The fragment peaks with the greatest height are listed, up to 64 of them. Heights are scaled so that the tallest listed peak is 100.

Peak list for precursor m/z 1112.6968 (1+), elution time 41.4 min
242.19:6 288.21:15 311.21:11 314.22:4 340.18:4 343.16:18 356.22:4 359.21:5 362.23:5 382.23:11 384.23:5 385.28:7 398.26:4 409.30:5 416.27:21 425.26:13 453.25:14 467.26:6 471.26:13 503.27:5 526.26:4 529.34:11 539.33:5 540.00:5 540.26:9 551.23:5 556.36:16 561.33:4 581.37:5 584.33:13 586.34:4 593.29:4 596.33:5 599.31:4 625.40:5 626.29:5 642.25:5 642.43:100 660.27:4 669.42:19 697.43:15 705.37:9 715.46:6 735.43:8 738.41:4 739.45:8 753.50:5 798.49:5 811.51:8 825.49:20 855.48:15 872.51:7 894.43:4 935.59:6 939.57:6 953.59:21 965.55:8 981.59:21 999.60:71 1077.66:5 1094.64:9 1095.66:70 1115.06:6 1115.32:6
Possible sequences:
- KLNDLIQRL 60%
- PPYLILQRL 35%
What each peak is under the best match: b(2) = 242.19, y(2) = 288.21, int LND = 343.16, b(3) = 356.22, y(3)-H2O = 398.26, y(3) = 416.27, b(4)-H2O = 453.25, b(4) = 471.26, y(4) = 529.34, b(5) = 584.33, y(5)-NH3 = 625.40, y(5) = 642.43, a(6) = 669.42, b(6) = 697.43, y(6)-H2O = 739.45, b(7) = 825.49, a(8) = 953.59, b(8) = 981.59, precursor-H2O = 1094.64, precursor-NH3 = 1095.66

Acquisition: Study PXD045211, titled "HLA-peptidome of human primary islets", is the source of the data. Organism(s): Homo sapiens. The sample: material: pancreatic islets; clinical group: non-diabetic donor; treatment: none (untreated); extract: HLA class I-bound peptides (W6/32 immunoprecipitation). The experiment did not involve protease digestion of the sample. Data were collected on timsTOF SCP.